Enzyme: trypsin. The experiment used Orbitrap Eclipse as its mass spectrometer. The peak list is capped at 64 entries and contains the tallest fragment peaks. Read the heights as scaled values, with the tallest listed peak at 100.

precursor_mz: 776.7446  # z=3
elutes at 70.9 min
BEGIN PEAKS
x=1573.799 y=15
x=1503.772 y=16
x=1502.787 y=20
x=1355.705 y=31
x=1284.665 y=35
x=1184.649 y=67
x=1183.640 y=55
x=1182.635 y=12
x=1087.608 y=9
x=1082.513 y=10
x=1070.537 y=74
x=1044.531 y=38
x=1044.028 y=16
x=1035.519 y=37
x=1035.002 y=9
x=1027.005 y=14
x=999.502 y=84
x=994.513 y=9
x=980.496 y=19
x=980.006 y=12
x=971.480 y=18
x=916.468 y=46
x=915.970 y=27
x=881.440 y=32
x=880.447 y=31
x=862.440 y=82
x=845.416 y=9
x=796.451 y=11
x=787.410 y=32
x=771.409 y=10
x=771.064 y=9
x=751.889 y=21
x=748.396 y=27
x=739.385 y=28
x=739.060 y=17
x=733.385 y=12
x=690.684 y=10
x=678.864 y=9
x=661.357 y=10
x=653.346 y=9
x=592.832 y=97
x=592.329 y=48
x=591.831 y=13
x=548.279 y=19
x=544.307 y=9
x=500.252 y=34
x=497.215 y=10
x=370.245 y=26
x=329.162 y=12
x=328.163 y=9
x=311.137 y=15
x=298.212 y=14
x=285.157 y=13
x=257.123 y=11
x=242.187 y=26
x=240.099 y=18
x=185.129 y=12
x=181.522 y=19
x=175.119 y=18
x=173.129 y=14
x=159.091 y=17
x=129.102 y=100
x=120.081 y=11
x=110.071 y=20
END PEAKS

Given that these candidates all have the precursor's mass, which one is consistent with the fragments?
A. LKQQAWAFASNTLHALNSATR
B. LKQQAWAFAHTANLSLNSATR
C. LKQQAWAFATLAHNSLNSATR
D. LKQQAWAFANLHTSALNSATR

Choose C, LKQQAWAFATLAHNSLNSATR. b and y ions with a match: 15 for A, 16 for B, 21 for C and 15 for D.

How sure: very high, 99%
Fragment matches:
- 110.071: Imm-H
- 120.081: Imm-F
- 159.091: Imm-W
- 175.119: y1
- 185.129: int LA
- 242.187: b2
- 257.123: int QQ
- 328.163: int QQA
- 329.162: int AWA
- 370.245: b3
- 500.252: y9 2+
- 548.279: y5
- 661.357: y6
- 748.396: y7
- 751.889: y14 2+
- 771.064: precursor-NH3 3+
- 787.410: y15 2+
- 845.416: y8-NH3
- 862.440: y8
- 880.447: y16 2+
- 915.970: y17 2+
- 916.468: y17 2+ 13C
- 971.480: y18-NH3 2+
- 980.006: y18 2+
- 999.502: y9
- 1035.519: y19-NH3 2+
- 1044.028: y19 2+
- 1044.531: y19 2+ 13C
- 1070.537: y10
- 1183.640: y11
- 1184.649: y11 13C
- 1284.665: y12
- 1355.705: y13
- 1502.787: y14
- 1573.799: y15